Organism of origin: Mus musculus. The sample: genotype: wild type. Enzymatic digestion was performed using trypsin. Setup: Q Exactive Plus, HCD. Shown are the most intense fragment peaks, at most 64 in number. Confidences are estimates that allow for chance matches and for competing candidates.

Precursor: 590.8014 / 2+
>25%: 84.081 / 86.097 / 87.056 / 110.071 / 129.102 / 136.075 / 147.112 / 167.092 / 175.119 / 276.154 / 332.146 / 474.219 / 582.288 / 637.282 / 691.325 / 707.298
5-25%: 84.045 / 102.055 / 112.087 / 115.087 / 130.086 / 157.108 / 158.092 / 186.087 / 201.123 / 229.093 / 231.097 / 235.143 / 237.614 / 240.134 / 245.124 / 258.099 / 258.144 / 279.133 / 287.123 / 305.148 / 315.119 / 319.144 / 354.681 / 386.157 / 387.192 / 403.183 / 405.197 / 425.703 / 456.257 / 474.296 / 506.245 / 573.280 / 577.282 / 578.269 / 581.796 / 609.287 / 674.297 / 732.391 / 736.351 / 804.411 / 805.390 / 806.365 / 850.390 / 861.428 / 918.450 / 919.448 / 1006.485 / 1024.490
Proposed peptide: RYEEEVSLR
Confidence: fairly confident, 95%
Modified residues: none
Formula: C50H81N15O18
Precursor error: -0.1 ppm
Share of listed intensity explained: 34%
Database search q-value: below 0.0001
Precursor neutral mass: 1179.588 Da
Stretches of unproven order: S7-L8
Interpreted peaks:
ion	m/z
imm(E-H2O)	84.045
imm(L/I)	86.097
imm(E)	102.055
imm(R-NH3)	112.087
imm(Y)	136.075
y1-H2O	157.108
y1-NH3	158.092
y1	175.119
precursor-H2O++	581.796
precursor-NH3++	582.288
b5	707.298
y6	732.391
b6	806.365
y7	861.428
b8	1006.485
y8	1024.490